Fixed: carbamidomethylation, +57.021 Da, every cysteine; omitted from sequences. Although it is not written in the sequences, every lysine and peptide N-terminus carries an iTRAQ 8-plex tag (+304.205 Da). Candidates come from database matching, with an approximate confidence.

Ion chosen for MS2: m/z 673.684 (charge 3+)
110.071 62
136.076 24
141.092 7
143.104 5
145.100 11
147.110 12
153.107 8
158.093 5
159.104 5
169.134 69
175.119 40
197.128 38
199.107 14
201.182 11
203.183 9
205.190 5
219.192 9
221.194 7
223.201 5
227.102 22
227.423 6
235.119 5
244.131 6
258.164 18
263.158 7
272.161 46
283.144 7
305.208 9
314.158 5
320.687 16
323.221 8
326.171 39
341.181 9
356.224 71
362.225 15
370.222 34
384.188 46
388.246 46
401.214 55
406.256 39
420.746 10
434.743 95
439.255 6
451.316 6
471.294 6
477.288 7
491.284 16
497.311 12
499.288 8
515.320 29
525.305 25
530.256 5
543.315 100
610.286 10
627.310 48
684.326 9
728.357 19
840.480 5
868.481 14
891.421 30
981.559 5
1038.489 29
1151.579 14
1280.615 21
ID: THPVEIFYTPEPER
Reliability: high, 99%
Next best: none
Modified residues: only the fixed ones | Molecular formula: C86[13C]7H139N22[15N]O27 | Calculated mass: 2018.0416 Da | Explained intensity: 75% | Backbone bonds with an ion: 12 of 13 | Order taken from the database: P12-E13
Peaks accounted for:
110.071 62 imm(H)
136.076 24 imm(Y)
141.092 7 unassigned
143.104 5 unassigned
145.100 11 unassigned
147.110 12 unassigned
153.107 8 unassigned
158.093 5 y1-17
159.104 5 unassigned
169.134 69 internal-PV-28
175.119 40 y1
197.128 38 internal-PV
199.107 14 internal-TP
201.182 11 unassigned
203.183 9 unassigned
205.190 5 unassigned
219.192 9 unassigned
221.194 7 unassigned
223.201 5 unassigned
227.102 22 internal-PE
227.423 6 unassigned
235.119 5 internal-HP
244.131 6 unassigned
258.164 18 unassigned
263.158 7 b2-18(2+)
272.161 46 b2(2+)
283.144 7 unassigned
305.208 9 unassigned
314.158 5 y5(2+)
320.687 16 b3(2+)
323.221 8 unassigned
326.171 39 internal-PVE
341.181 9 unassigned
356.224 71 unassigned
362.225 15 unassigned
370.222 34 b4(2+)
384.188 46 y3-17
388.246 46 unassigned
401.214 55 y3
406.256 39 b1
420.746 10 unassigned
434.743 95 b5(2+)
439.255 6 internal-PVEI
451.316 6 unassigned
471.294 6 unassigned
477.288 7 unassigned
491.284 16 b6(2+)
497.311 12 unassigned
499.288 8 unassigned
515.320 29 a2
525.305 25 b2-18
530.256 5 y4
543.315 100 b2
610.286 10 y5-17
627.310 48 y5
684.326 9 unassigned
728.357 19 y6
840.480 5 unassigned
868.481 14 b5
891.421 30 y7
981.559 5 b6
1038.489 29 y8
1151.579 14 y9
1280.615 21 y10

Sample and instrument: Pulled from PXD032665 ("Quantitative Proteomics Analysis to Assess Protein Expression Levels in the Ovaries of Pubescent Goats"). The sample was prepared from Capra hircus. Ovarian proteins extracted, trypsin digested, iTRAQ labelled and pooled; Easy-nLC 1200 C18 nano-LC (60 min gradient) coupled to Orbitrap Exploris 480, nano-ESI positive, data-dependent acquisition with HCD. Recorded for this sample: strain: Anhui white goat; material: ovary; itraq mix: prepubertal and pubertal ovaries. The sample was digested using trypsin.